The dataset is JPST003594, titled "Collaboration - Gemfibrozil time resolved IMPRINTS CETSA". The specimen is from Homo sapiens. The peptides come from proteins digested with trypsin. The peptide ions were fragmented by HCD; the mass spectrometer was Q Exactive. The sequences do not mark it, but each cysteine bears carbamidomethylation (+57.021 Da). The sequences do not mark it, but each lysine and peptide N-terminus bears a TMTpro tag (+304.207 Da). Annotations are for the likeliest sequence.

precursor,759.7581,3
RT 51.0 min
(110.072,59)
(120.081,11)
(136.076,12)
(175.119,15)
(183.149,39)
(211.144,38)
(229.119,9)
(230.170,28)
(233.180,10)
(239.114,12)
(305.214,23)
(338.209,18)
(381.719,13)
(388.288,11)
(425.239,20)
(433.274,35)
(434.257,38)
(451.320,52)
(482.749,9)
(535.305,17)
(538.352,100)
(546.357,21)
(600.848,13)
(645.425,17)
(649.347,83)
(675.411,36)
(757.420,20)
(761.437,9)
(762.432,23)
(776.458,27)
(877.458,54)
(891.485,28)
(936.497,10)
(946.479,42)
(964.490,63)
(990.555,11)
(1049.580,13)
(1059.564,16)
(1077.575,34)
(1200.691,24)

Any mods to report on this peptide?
No, there is none to report.

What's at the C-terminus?
Lysine (K)

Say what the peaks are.
110.072 = imm(H), 183.149 = internal-LP-CO, 211.144 = internal-LP, 229.119 = internal-LD, 239.114 = internal-TH, 305.214 = cleaved tag, 338.209 = y3++, 425.239 = internal-PLVD, 434.257 = b1, 451.320 = y1, 535.305 = b2, 538.352 = y2, 600.848 = y8++, 649.347 = b3, 675.411 = y3, 762.432 = b4, 776.458 = y4, 877.458 = b5, 891.485 = y5, 936.497 = a6, 946.479 = b6-H2O, 964.490 = b6, 990.555 = y6, 1049.580 = a7, 1059.564 = b7-H2O, 1077.575 = b7, 1200.691 = y8

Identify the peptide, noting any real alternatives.
ETNLDSLPLVDTHSK
Est. probability: 0.99

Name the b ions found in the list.
b1, b2, b3, b4, b5, b6 and b7.

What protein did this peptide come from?
Vimentin (VIM, P08670), residues 425 to 439.

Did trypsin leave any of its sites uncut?
Zero missed sites.